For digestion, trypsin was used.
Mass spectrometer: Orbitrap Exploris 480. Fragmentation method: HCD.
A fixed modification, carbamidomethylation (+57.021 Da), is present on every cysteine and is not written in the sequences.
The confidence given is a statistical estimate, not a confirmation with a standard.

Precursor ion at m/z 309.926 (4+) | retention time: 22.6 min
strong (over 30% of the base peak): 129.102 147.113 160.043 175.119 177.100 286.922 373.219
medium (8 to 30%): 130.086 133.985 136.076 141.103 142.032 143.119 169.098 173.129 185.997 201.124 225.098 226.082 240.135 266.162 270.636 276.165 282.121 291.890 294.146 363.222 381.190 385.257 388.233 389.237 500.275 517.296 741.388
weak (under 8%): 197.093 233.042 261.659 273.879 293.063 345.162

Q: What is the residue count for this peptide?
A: Residues: 11.

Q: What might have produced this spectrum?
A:
- SHGVNQLKPTR (confidence 99%)

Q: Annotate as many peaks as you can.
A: y1 at 175.12, b2 at 225.10, y2 at 276.17, b3 at 282.12, y6-NH3(2+) at 363.22, y3 at 373.22, b4 at 381.19

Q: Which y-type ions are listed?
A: y1, y2 and y3.

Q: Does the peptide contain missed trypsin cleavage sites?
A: No, none.